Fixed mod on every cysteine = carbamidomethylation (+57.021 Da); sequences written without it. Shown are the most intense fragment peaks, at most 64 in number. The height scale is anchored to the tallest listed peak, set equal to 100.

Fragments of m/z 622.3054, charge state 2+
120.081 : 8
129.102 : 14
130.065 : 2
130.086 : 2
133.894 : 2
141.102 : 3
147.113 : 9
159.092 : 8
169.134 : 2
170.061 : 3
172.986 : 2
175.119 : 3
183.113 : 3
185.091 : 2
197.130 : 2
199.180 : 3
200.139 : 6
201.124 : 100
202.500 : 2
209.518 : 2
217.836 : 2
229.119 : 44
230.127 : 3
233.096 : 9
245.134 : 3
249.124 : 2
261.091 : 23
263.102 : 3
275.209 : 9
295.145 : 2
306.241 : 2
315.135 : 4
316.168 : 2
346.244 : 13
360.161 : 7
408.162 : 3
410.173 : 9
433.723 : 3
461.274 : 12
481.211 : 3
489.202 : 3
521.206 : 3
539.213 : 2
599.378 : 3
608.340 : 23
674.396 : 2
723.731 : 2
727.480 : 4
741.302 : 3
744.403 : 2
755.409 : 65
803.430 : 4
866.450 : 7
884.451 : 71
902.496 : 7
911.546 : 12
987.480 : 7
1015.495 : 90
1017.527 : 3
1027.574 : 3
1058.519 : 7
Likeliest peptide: DLMEFFDAKK
Conf.: 0.99
Calculated monoisotopic mass: 1242.5955 Da
Bond coverage: 8 of 9
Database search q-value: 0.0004
Precursor neutral mass: 1242.596 Da
Peptide ends: one end was not made by the enzyme
Order not fixed by the main ion series: D1-L2
Interpreted peaks:
- y1, 147.11
- y2, 275.21
- y3, 346.24
- y4, 461.27
- y5, 608.34
- y6, 755.41
- y7, 884.45
- y8, 1015.50
- b2, 229.12
- b3, 360.16
- b4, 489.20
- y1-H2O, 129.10
- y1-NH3, 130.09
- y7-H2O, 866.45
- y7-H2O^2, 433.72
- a2, 201.12
- internal AK, 200.14
- internal ME-CO, 233.10
- internal LM, 245.13
- internal ME, 261.09
- internal FD, 263.10
- internal FF, 295.15
- internal MEF, 408.16
- internal FFD, 410.17
- internal FFDA, 481.21
- internal EFFD, 539.21
- immonium F, 120.08

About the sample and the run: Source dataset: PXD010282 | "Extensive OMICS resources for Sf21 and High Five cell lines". Species listed for the study: Spodoptera frugiperda and Trichoplusia ni. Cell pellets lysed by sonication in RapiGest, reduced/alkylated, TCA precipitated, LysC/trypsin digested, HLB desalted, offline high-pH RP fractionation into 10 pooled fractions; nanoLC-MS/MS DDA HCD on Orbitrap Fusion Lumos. Digestion was done with trypsin. Note that fragments of known charge are reported as if singly charged.